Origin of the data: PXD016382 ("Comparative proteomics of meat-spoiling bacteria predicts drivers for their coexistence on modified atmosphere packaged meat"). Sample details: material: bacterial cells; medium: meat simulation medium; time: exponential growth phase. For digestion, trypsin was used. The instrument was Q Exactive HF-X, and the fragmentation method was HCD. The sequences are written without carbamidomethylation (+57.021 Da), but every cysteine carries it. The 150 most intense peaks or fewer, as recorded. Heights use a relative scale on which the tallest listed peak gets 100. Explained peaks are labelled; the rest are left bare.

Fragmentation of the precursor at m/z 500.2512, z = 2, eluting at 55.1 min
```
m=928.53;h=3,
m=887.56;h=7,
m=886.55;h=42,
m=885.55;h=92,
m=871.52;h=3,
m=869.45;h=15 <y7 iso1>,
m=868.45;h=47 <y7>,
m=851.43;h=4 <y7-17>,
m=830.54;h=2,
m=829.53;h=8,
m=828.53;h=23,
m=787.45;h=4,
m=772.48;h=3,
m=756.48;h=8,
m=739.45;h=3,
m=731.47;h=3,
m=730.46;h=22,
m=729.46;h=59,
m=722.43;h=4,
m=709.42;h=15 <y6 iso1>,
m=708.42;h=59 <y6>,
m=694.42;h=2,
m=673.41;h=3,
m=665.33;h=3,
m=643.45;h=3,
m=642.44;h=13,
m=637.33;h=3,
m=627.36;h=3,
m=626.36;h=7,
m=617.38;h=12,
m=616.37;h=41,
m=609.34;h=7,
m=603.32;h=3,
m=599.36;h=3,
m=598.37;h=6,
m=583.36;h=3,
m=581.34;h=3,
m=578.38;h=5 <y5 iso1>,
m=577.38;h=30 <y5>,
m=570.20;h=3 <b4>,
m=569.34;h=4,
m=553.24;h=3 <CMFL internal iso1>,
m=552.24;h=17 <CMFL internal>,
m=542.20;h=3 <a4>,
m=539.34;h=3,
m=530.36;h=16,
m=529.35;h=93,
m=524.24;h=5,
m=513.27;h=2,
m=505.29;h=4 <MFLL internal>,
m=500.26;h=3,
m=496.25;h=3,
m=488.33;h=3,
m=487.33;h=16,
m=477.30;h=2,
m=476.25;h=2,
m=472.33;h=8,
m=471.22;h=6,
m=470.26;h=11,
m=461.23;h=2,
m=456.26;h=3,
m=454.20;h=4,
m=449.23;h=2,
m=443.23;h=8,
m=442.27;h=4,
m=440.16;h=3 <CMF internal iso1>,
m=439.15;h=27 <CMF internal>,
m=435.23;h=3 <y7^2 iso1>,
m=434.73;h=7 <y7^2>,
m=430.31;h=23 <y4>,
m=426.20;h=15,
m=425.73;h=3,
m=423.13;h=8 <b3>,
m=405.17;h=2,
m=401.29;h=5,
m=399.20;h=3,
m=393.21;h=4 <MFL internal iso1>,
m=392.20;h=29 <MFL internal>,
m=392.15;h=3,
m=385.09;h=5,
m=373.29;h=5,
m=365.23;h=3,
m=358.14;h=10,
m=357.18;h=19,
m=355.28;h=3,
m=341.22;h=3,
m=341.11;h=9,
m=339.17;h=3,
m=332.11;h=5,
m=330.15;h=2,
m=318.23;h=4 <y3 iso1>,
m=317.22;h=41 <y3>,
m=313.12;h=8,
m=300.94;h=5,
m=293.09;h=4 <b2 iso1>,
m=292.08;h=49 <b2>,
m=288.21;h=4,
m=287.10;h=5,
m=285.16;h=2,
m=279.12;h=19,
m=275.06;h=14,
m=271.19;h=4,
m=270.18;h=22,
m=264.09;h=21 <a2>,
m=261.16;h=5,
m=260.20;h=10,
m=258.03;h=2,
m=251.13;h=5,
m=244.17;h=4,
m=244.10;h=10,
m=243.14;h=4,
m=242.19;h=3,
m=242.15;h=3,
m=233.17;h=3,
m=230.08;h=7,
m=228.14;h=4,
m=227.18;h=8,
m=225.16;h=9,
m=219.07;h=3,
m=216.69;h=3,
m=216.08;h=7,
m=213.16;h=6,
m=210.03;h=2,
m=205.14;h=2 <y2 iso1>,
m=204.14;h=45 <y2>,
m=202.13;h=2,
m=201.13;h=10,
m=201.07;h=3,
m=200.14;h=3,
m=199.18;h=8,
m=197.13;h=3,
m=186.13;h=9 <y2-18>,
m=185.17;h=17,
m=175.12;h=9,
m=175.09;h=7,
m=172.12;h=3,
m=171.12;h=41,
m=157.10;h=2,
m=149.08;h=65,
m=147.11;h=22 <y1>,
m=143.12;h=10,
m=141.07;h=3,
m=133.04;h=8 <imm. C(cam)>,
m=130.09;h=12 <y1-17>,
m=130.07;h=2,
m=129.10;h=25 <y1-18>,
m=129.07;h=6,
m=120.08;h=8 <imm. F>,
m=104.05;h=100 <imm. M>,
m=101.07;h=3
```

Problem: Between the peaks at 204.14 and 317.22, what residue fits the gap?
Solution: The residue matching the gap of 113.08 is leucine or isoleucine (L/I), residue mass 113.08.

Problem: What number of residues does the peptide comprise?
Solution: The peptide has 8 residues.

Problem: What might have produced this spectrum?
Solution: MCMFLLGK (99%)
Probably co-isolated: IGVIENLLK/2 at m/z 499.82, with b2 171.12, y2 260.20, b3 270.18, y3 373.29, y4 487.33, y5 616.37, b6 626.36, y6 729.46, b7 739.45, y7 828.53, y8 885.55